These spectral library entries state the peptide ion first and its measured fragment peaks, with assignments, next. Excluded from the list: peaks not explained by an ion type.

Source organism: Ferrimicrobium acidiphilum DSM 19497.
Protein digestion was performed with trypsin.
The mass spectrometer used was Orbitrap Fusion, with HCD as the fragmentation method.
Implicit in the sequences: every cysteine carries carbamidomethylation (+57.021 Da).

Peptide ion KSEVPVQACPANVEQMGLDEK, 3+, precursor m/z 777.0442
[283.14] 16 = internal PAN
[384.72] 17 = b7(2+)
[391.18] 16 = y3
[396.23] 7 = internal PVQA
[420.24] 22 = b8(2+)
[444.25] 58 = b4
[500.25] 12 = b9(2+)
[556.26] 20 = internal PVQAC
[561.29] 22 = y5
[640.37] 28 = b6
[657.30] 10 = y12-NH3(2+)
[665.82] 70 = y12(2+)
[690.86] 26 = b13(2+)
[692.33] 19 = y6
[745.83] 15 = y13(2+)
[768.43] 25 = b7
[771.37] 12 = parent-NH3(3+)
[820.39] 31 = y7
[839.46] 52 = b8
[931.42] 12 = y8-H2O
[949.43] 89 = y8
[982.47] 11 = b9-NH3
[999.50] 77 = b9
[1048.50] 22 = y9
[1162.54] 62 = y10
[1167.58] 12 = b11
[1281.62] 14 = b12
[1313.61] 18 = y12-NH3
[1330.63] 100 = y12
[1490.66] 10 = y13
Confidence: 99%

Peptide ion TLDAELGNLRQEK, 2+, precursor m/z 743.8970
[147.11] 13 = y1
[187.14] 55 = a2
[197.13] 9 = b2-H2O
[215.14] 24 = b2
[330.17] 28 = b3
[401.20] 19 = b4
[512.24] 18 = b5-H2O
[530.25] 28 = b5
[560.32] 12 = y4
[579.32] 91 = y10(2+)
[636.83] 86 = y11(2+)
[734.89] 30 = parent-H2O(2+)
[735.39] 45 = parent-NH3(2+)
[787.45] 18 = y6
[827.44] 13 = y7-NH3
[844.47] 100 = y7
[957.55] 73 = y8
[1083.59] 17 = b10
[1086.60] 43 = y9
[1157.63] 34 = y10
[1272.65] 72 = y11
[1340.69] 22 = b12
Confidence: 99%

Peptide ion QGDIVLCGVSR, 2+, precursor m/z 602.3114
[175.12] 28 = y1
[186.09] 12 = b2
[301.11] 13 = b3
[317.13] 21 = internal CGV
[397.17] 17 = b4-NH3
[418.24] 16 = y4
[496.25] 18 = b5-NH3
[578.27] 53 = y5
[593.31] 100 = parent-H2O(2+)
[691.36] 93 = y6
[790.43] 70 = y7
[903.49] 18 = y8
[1075.58] 19 = y10
Confidence: 99%